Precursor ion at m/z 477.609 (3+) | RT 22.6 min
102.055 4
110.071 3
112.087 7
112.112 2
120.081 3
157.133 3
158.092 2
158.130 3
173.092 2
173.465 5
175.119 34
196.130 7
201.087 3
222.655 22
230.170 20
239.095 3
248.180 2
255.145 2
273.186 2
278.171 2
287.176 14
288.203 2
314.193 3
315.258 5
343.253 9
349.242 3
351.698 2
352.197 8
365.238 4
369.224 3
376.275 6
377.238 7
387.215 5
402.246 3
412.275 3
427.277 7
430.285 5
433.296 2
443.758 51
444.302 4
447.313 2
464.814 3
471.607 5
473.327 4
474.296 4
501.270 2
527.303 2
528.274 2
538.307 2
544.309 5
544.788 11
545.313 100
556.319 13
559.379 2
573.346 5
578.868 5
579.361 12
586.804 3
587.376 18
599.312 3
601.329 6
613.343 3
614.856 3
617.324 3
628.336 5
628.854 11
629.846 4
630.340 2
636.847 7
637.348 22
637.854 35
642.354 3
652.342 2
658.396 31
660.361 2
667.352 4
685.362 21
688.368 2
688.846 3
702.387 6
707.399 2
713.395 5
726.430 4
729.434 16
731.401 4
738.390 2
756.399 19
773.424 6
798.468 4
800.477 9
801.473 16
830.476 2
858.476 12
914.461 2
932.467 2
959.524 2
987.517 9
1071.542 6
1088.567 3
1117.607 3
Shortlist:
1. (+229.16)-ISDIAEELRR: 99%
Chemical formula: C58[13C]4H108N17[15N]O20 | Monoisotopic mass: 1429.8092 Da | Bond coverage: 8 of 9 | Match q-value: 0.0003 | Taxon: Chaetomium thermophilum | Precursor neutral mass: 1429.805 Da
Annotation: immonium E at 102.055; immonium R-NH3 at 112.087; y1-NH3 at 158.092; internal-AE-CO at 173.092; y1 at 175.119; internal-AE at 201.087; y3++ at 222.655; whole tag at 230.170; y4-H2O++ at 278.171; y4++ at 287.176; y2-NH3 at 314.193; a1 at 315.258; b1 at 343.253; y5++ at 351.698; y6++ at 387.215; b2-H2O at 412.275; y3-NH3 at 427.277; b2 at 430.285; y7++ at 443.758; y3 at 444.302; precursor-H2O+++ at 471.607; y8++ at 501.270; b3-H2O at 527.303; internal-EELR at 528.274; y9++ at 544.788; b3 at 545.313; y4-NH3 at 556.319; y4 at 573.346; b9++ at 628.854; b4 at 658.396; y5-NH3 at 685.362; y5 at 702.387; b5 at 729.434; y6-NH3 at 756.399; y6 at 773.424; a6 at 830.476; b6 at 858.476; a7 at 959.524; b7 at 987.517; y9-NH3 at 1071.542; y9 at 1088.567

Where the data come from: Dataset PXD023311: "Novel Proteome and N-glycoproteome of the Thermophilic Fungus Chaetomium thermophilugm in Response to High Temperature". Material from Thermochaetoides thermophila was analysed. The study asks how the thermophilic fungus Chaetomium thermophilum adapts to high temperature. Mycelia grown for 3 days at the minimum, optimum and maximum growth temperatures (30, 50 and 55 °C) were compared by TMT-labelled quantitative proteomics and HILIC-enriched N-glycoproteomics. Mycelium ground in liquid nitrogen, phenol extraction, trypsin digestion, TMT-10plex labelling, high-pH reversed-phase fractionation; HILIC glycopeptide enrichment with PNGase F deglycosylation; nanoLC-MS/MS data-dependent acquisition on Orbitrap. Sample conditions: strain: CGMCC 3.17990; material: mycelium; medium: CCM medium; time: 3 days growth; temperature: 30, 50 and 55 °C mixed in one TMT set; fraction: 18. Proteins were digested with trypsin. Run on Q Exactive Plus, fragmented with HCD.